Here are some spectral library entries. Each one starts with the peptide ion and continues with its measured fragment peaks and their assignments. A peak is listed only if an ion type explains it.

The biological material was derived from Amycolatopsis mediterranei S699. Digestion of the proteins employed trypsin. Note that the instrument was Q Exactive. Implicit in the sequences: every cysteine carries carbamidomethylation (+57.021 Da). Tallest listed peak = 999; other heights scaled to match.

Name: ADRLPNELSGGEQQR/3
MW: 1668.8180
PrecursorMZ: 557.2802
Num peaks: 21
175.118 261 y1
187.071 73 b2
212.102 82 internal-PN
226.081 99 internal-NE-H2O
244.092 133 internal-NE
341.145 97 internal-PNE
343.170 131 b3
390.185 81 b7-NH3++
398.698 173 b7++
431.235 151 y3
456.255 148 b4
617.295 214 y5
667.356 189 b6
674.322 504 y6
744.331 79 y7-NH3
761.352 999 y7
768.393 90 a7
796.394 569 b7
874.428 74 y8
875.431 82 y8 iso1
909.473 85 b8
Reliability: firm

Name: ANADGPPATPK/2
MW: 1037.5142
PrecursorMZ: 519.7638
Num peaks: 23
84.081 79 imm(K-NH3)
88.040 54 imm(D)
129.102 98 y1-H2O
147.112 90 y1
155.082 54 internal-GP
158.092 195 a2
169.060 310 b2-NH3
186.087 999 b2
226.155 68 y2-H2O
240.097 102 b3-NH3
244.165 341 y2
257.124 127 b3
345.213 159 y3
355.125 72 b4-NH3
367.196 93 internal-PPAT
513.302 182 y5
610.359 291 y6
649.364 81 y7-H2O
667.377 628 y7
764.391 77 y8-H2O
782.404 349 y8
835.423 56 y9-H2O
853.440 281 y9
Reliability: firm

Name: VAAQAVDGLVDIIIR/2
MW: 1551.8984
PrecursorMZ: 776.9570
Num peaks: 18
143.117 86 a2
171.112 295 b2
175.119 88 y1
200.102 271 internal-AQ
213.158 139 internal-LV
242.149 83 b3
271.139 241 internal-AAQ
342.175 212 internal-AAQA
370.208 90 b4
401.283 77 y3
441.247 123 b5
514.366 137 y4
629.395 133 y5
728.462 139 y6
898.568 509 y8
1013.598 999 y9
1112.664 683 y10
1183.693 623 y11
Reliability: firm